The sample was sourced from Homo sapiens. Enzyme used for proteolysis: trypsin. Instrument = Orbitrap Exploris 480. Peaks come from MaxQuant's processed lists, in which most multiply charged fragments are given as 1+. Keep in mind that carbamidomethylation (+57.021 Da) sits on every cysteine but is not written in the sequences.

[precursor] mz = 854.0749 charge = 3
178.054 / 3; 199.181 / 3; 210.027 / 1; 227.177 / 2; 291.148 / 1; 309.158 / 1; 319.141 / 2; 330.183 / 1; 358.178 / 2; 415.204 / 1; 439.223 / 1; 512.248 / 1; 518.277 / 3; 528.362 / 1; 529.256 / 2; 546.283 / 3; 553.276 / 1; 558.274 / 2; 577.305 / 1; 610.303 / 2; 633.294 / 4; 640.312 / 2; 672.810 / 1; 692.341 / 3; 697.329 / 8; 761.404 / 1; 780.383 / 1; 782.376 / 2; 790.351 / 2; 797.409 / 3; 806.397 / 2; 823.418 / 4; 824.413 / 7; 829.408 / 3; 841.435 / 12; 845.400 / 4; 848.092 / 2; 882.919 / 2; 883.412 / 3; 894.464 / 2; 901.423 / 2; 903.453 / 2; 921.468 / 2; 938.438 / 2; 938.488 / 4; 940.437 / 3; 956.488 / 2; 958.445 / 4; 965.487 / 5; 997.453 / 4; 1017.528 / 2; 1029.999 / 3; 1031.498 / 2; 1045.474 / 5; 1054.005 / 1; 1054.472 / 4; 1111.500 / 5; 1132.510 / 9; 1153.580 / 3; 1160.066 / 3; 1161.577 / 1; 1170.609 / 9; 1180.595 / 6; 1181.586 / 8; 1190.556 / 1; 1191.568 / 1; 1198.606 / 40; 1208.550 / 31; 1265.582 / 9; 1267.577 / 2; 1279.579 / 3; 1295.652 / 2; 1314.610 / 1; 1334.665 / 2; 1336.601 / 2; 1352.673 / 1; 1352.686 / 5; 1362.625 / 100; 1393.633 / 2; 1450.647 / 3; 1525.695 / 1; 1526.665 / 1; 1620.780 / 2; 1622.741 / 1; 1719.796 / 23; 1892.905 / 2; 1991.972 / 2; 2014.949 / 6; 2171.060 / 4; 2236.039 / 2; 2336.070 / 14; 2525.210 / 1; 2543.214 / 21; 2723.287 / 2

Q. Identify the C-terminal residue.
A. Arginine, i.e. R.

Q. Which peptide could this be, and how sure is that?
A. QNFRPPTPPYPGPGGGGWGSGSSFR
Certainty: 0.99

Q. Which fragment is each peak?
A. {"internal PGPG": 309.158, "internal PPY": 358.178, "b9 2+": 518.277, "b4-NH3": 529.256, "b4": 546.283, "y5": 553.276, "y14 2+": 633.294, "y6": 640.312, "y15-H2O 2+": 672.810, "y7": 697.329, "b7-H2O": 823.418, "b7-NH3": 824.413, "b7": 841.435, "y8": 883.412, "b8-NH3": 921.468, "b8": 938.488, "y9": 940.437, "y10": 997.453, "b9-H2O": 1017.528, "y11": 1054.472, "y12": 1111.500, "a10": 1170.609, "b10-H2O": 1180.595, "b10-NH3": 1181.586, "y13-H2O": 1190.556, "y13-H2O isotope": 1191.568, "b10": 1198.606, "y13": 1208.550, "y14": 1265.582, "b11": 1295.652, "b12-H2O": 1334.665, "b12": 1352.673, "y15": 1362.625, "y16": 1525.695, "b16": 1620.780, "y17": 1622.741, "y18": 1719.796, "y21": 2014.949, "y22": 2171.060}

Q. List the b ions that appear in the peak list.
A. b4, b7, b8, b9, b10, b11, b12 and b16.

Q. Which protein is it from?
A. M-phase-specific PLK1-interacting protein (MPLKIP, Q8TAP9), residues 4 to 28.

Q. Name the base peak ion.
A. It is y15 at m/z 1362.625: the last 15 residues (PGPGGGGWGSGSSFR), charge 1+.